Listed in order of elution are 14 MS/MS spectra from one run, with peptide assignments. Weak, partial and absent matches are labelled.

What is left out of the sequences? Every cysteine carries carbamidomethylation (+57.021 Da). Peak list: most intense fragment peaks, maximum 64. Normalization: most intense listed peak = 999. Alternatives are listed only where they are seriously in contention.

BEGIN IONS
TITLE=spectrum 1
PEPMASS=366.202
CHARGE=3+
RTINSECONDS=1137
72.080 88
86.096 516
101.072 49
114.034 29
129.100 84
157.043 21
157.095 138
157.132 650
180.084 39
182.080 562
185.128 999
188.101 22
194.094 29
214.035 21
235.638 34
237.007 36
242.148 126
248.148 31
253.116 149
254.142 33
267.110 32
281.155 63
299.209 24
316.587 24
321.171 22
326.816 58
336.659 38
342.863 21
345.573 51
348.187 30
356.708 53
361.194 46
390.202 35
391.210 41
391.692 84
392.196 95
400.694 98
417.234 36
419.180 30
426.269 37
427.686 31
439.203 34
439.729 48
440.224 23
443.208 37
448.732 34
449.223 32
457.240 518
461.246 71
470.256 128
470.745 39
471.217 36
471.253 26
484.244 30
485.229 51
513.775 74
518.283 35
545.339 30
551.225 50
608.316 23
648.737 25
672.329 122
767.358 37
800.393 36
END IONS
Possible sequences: no confident match

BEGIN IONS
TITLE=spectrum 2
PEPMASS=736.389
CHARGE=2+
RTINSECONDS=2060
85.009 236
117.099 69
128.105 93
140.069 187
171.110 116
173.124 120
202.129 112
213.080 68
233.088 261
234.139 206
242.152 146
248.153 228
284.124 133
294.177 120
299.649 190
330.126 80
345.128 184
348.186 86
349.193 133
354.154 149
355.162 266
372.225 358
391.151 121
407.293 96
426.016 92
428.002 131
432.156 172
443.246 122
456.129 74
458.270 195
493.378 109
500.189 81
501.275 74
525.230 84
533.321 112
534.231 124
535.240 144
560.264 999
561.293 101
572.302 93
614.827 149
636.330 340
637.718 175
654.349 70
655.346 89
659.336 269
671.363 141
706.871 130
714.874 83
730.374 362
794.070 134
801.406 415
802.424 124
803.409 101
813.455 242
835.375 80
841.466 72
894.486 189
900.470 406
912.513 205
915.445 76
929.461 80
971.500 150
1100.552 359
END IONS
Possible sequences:
* TVK[Carbamyl]EAVAAVPDNSK	moderate
* [Carbamyl]-TVKEAVAAVPDNSK	very low
The site of the modification is ambiguous.
Labelled peaks for the first candidate: internal AV 171.110, y3 348.186, b3 372.225, b4 501.275, y5 560.264, b5 572.302, y12 2+ 636.330, b6-NH3 654.349, y6 659.336, b6 671.363, y7 730.374, y8 801.406, b8 813.455, y9 900.470, b9 912.513, y10 971.500, y11 1100.552

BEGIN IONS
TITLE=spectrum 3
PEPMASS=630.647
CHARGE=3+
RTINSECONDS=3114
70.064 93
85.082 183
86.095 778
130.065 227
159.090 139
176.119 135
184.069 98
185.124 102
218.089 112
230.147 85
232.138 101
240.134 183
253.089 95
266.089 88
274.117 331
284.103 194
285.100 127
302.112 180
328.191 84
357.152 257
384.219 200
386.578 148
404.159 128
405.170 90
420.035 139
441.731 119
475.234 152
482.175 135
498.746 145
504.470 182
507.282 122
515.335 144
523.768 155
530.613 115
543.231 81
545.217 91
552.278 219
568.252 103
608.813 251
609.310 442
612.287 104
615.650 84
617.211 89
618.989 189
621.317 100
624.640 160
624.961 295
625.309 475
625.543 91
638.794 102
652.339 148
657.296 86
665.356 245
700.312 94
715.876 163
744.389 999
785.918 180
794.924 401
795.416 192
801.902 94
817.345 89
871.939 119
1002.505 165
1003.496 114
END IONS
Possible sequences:
* [Formyl]-SWTGTIIGPHNTVHEGR	moderate
* S[Formyl]WTGTIIGPHNTVHEGR	very low
The site of the modification is ambiguous.
Labelled peaks for the first candidate: immonium P 70.064, immonium L/I 86.095, immonium W 159.090, y2 232.138, a2 274.117, b2-H2O 284.103, b2 302.112, y8 2+ 475.234, y9 2+ 523.768, y10 2+ 552.278, y11 2+ 608.813, precursor-H2O 3+ 624.640, precursor-NH3 3+ 624.961, b12-NH3 2+ 638.794, y12 2+ 665.356, y13 2+ 715.876, y14 2+ 744.389, y15-H2O 2+ 785.918, y15 2+ 794.924

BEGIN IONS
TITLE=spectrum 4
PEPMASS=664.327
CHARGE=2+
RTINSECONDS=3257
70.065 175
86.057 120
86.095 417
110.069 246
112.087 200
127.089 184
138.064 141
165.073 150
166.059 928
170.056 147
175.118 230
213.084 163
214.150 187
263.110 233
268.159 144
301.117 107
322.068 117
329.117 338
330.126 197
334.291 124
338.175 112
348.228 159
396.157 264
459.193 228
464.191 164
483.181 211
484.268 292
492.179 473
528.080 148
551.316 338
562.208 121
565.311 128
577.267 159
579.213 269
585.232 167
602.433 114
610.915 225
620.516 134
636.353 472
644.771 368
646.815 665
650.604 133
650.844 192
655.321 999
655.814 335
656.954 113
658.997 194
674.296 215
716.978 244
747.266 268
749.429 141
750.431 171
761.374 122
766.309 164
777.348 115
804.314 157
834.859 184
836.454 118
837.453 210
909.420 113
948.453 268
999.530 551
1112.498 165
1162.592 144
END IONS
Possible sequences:
* [Formyl]-HYYSIAINYR	high
Modifications: formylation on the N-terminus
Bonds covered: 7 of 9
Labelled peaks: immonium L/I 86.095, immonium H 110.069, immonium R-NH3 112.087, a1 138.064, b1 166.059, y1 175.118, a3 464.191, b3 492.179, y4 565.311, b9 2+ 577.267, b4 579.213, y5 636.353, precursor-H2O 2+ 655.321, precursor-NH3 2+ 655.814, b5-H2O 674.296, y6 749.429, y7 836.454, y8 999.530, y9 1162.592

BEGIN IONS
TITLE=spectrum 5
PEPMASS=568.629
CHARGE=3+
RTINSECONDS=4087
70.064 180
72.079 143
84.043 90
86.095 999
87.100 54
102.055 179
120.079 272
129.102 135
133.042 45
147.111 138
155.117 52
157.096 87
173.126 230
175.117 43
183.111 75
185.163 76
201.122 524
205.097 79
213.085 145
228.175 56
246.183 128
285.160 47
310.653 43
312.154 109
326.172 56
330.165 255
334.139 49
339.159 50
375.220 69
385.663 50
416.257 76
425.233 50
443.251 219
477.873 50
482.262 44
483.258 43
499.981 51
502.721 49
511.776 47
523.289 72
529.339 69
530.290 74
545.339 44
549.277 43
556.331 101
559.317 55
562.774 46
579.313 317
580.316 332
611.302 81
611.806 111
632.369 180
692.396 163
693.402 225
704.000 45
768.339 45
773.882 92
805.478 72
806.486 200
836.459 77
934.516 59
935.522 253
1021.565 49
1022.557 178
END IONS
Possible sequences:
* GVPDLPQCGFSSLAVR via the M+1 peak	moderate
Labelled peaks: immonium P 70.064, immonium V 72.079, immonium Q-NH3 84.043, immonium L/I 86.095, immonium L/I M+1 87.100, immonium F 120.079, a2 129.102, immonium C(cam) 133.042, b2 157.096, y1 175.117, internal VPD 312.154, internal PDL 326.172, b5 482.262, y5 545.339, y15 3+ 549.277, y10 2+ 562.774, b6 579.313, b6 M+1 580.316, y11 2+ 611.302, y11 2+ M+1 611.806, y6 632.369, y14 2+ 773.882, y8 836.459

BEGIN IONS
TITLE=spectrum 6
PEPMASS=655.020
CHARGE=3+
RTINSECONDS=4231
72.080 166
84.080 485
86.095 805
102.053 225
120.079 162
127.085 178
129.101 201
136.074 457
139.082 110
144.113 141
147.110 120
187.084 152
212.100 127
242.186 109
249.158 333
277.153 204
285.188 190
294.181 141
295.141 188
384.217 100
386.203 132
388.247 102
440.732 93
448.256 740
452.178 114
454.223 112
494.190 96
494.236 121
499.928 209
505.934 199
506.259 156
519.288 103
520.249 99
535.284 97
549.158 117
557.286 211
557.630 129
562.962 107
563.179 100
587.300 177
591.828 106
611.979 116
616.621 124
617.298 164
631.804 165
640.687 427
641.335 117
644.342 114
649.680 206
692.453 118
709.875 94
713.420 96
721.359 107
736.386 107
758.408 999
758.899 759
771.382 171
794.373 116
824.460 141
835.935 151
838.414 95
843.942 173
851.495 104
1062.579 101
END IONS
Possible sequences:
* YLK[Carbamyl]PNLEPDHIAPWVK	very low
Labelled peaks: immonium V 72.080, immonium K-NH3 84.080, immonium L/I 86.095, y1-H2O 129.101, immonium Y 136.074, y1 147.110, a2 249.158, b2 277.153, b3 448.256, y13 3+ 505.934, b9 2+ 557.286, y10-H2O 2+ 587.300, b10-NH3 2+ 617.298, b5-H2O 641.335, y11-NH3 2+ 644.342, y12 2+ 709.875, y13 2+ 758.408, y14 2+ 843.942, y9 1062.579

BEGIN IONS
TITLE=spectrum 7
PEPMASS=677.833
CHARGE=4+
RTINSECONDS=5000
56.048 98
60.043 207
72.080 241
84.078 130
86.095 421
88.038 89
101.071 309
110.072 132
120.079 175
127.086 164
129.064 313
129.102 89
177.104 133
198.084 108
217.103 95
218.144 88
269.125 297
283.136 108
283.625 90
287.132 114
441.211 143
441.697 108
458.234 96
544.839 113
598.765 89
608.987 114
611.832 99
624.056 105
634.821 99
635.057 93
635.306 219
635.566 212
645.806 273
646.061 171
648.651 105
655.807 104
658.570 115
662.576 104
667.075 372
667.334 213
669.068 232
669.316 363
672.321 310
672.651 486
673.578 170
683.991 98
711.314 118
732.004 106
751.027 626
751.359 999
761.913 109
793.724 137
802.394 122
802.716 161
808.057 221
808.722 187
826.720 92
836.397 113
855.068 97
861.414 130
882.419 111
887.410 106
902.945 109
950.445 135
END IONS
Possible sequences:
* GASAK[Carbamyl]GFFEVTHDVSHLTCADFLR	very low
Labelled peaks: immonium S 60.043, immonium V 72.080, immonium L/I 86.095, immonium D 88.038, a2 101.071, immonium H 110.072, immonium F 120.079, b2 129.064, b3-H2O 198.084, b4-H2O 269.125, b4 287.132, b5-NH3 441.211, b5 458.234, y21 4+ 624.056, y22 4+ 645.806, y22 4+ M+1 646.061, precursor-NH3 4+ 673.578, y18 3+ 732.004, y19 3+ 751.027, y19 3+ M+1 751.359, y20 3+ 808.057, y14 2+ 836.397, y7 882.419, y16 2+ 950.445

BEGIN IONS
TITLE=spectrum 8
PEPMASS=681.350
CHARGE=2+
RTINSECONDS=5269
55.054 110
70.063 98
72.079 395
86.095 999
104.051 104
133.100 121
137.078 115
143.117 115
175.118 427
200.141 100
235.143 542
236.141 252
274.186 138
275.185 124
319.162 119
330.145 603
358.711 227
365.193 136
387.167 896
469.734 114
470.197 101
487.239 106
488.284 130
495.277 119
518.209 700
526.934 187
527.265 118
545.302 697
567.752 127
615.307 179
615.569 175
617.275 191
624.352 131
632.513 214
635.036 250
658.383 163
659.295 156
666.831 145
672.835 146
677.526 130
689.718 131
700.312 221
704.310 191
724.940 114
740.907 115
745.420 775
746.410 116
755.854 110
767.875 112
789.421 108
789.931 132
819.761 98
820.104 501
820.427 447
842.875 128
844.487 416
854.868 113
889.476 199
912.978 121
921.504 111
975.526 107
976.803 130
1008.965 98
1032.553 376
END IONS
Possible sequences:
* [Formyl]-GMIGMVSIGDVVR	high
Modifications: formylation on the N-terminus
Bonds covered: 9 of 12
Labelled peaks: immonium V 72.079, immonium L/I 86.095, immonium M 104.051, y1 175.118, y2 274.186, b3 330.145, b4 387.167, y4 488.284, b5 518.209, y5 545.302, b6 617.275, y6 658.383, precursor-NH3 2+ 672.835, b7 704.310, y7 745.420, y8 844.487, y9 975.526, y10 1032.553

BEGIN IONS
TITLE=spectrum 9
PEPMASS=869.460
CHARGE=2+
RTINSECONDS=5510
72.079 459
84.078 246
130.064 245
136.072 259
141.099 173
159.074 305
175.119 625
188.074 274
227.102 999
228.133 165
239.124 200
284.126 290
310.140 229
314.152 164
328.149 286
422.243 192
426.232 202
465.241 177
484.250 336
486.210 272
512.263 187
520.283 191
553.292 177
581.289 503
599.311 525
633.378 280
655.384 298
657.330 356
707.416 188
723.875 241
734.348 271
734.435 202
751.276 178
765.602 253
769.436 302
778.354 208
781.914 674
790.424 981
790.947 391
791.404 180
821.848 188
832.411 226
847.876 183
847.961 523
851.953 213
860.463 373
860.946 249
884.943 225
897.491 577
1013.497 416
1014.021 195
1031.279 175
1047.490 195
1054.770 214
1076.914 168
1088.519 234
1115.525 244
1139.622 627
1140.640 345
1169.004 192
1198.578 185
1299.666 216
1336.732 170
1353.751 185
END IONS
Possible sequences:
* ASPETIAK[Carbamyl]YTLTMLR	high
Modifications: carbamylation on K8
Bonds covered: 9 of 14
Labelled peaks: b2 159.074, y1 175.119, a3 228.133, internal PET-H2O 310.140, internal PET 328.149, b5 486.210, y4 520.283, b6-H2O 581.289, b6 599.311, y5 633.378, y6 734.435, y13-NH3 2+ 781.914, y13 2+ 790.424, precursor-H2O 2+ 860.463, precursor-NH3 2+ 860.946, y7 897.491, b10-NH3 1088.519, y9 1139.622, y11-NH3 1336.732, y11 1353.751

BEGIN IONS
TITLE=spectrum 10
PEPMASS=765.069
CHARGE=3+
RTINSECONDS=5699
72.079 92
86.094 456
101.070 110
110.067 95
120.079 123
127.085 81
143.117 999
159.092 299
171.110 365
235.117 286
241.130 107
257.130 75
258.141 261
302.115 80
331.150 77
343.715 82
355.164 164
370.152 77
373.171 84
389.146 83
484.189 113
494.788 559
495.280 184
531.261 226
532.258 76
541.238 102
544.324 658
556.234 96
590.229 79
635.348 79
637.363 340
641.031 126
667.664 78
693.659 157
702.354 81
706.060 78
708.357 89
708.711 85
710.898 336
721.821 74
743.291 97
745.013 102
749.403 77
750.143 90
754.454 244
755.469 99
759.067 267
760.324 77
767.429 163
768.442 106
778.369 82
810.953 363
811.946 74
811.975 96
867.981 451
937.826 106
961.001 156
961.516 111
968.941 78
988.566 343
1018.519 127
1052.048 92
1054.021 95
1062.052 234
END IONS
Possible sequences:
* GISDWNSLFWVPHPGGAAILR	very high
Modifications: none
Bonds covered: 11 of 20
Labelled peaks: immonium V 72.079, immonium L/I 86.094, immonium F 120.079, a2 143.117, immonium W 159.092, b2 171.110, internal PH 235.117, b3 258.141, internal DW 302.115, b4-H2O 355.164, b4 373.171, internal SDW 389.146, y10 2+ 494.788, b5-H2O 541.238, y11 2+ 544.324, y12 2+ 637.363, y13 2+ 710.898, b7-NH3 743.291, y8 754.454, precursor-H2O 3+ 759.067, b7 760.324, y14 2+ 767.429, y15 2+ 810.953, y16 2+ 867.981, y17 2+ 961.001, y10 988.566, y18 2+ 1018.519, y19 2+ 1062.052

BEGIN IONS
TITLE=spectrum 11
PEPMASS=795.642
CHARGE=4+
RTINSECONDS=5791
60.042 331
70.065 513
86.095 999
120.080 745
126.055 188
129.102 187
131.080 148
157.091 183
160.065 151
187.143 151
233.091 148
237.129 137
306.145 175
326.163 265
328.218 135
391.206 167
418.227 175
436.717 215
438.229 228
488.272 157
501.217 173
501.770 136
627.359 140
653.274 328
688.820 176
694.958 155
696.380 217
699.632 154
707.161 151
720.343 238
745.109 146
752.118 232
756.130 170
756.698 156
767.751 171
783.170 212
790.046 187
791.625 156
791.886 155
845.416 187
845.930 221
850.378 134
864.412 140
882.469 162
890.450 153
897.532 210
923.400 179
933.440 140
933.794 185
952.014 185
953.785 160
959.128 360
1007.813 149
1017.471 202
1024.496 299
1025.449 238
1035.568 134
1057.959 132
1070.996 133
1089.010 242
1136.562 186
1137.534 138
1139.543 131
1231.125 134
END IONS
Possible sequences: unknown

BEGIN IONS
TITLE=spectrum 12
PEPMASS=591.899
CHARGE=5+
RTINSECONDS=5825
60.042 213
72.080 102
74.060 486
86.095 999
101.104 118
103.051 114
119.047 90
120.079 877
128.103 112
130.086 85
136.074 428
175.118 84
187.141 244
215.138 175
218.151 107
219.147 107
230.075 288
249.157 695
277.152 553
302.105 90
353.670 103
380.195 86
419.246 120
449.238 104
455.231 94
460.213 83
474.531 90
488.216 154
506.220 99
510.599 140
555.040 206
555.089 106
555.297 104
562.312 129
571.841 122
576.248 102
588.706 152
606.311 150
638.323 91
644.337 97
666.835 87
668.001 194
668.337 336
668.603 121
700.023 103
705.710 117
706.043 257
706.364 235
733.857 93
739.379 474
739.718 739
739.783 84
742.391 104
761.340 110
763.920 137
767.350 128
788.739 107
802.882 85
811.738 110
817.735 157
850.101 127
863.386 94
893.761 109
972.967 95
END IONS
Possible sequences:
* YLGGDSFTLADLHHLPTIQYLLGSSAK with a potassium ion in place of a proton (+37.956 Da) (unlocalised)	low
Labelled peaks: y1 2+ 74.060, immonium L/I 86.095, immonium F 120.079, y1-NH3 130.086, immonium Y 136.074, internal TL-CO 187.141, internal TL 215.138, y2 218.151, internal GGD 230.075, a2 249.157, b2 277.152, y5 449.238, b5-H2O 488.216, b5 506.220, y6 562.312, y17 3+ 644.337, y18 3+ 668.001, y18 3+ M+1 668.337, y19 3+ 705.710, y19 3+ M+1 706.043, y20 3+ 739.379, y20 3+ M+1 739.718, y25 3+ 893.761

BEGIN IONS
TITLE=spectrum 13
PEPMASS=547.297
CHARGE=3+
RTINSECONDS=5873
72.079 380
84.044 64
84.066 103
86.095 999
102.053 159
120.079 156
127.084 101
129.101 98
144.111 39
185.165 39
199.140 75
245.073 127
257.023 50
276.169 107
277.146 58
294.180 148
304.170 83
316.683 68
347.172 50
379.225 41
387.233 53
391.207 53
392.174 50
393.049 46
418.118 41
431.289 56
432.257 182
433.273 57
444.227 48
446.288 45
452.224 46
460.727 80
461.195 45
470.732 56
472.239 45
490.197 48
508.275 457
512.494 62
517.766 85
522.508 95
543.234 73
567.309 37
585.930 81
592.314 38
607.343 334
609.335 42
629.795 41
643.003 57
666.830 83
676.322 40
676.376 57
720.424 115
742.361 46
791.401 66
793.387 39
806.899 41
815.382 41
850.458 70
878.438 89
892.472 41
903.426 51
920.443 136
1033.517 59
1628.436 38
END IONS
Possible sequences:
* [Carbamyl]-LFKPFDELVVDFK	moderate
* LFK[Carbamyl]PFDELVVDFK	very low
The site of the modification is ambiguous.
Labelled peaks for the first candidate: immonium V 72.079, immonium E-H2O 84.044, immonium L/I 86.095, immonium E 102.053, immonium F 120.079, a1 129.101, internal DE 245.073, a2 276.169, y2 294.180, y5 2+ 304.170, y3-NH3 392.174, b3 432.257, b7 2+ 460.727, y4 508.275, y5 607.343, b5 676.376, y6 720.424, b6 791.401, b7-NH3 903.426, b7 920.443, b8 1033.517

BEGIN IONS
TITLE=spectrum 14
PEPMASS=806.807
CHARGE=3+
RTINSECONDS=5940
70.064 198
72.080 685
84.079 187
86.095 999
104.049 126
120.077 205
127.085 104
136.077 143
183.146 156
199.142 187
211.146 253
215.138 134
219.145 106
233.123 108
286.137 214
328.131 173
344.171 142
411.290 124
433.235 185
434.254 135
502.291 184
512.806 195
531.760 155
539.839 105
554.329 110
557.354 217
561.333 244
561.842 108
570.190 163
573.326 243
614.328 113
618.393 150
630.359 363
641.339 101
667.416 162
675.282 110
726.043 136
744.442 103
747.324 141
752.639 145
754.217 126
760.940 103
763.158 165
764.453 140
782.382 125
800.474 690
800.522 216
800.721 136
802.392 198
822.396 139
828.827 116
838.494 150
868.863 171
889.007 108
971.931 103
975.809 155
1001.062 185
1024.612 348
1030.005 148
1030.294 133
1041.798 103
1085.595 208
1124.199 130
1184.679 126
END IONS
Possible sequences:
* VVVLNTK[Carbamyl]NLPLVGEVGLGADLVR	moderate
Labelled peaks: immonium P 70.064, immonium V 72.080, immonium L/I 86.095, b2 199.142, internal VGE 286.137, b4 411.290, y4 502.291, b9 2+ 512.806, b10 2+ 561.333, y5 573.326, y6 630.359, b12 2+ 667.416, y8 800.474, b16 2+ 838.494, b9 1024.612, y11 1085.595, y12 1184.679

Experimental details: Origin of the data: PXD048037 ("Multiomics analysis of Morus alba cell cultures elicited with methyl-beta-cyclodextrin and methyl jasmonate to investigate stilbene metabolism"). The sample was taken from Morus alba. Proteolysis: trypsin. Note that the data were acquired on 6550 iFunnel Q-TOF LC/MS with CID fragmentation.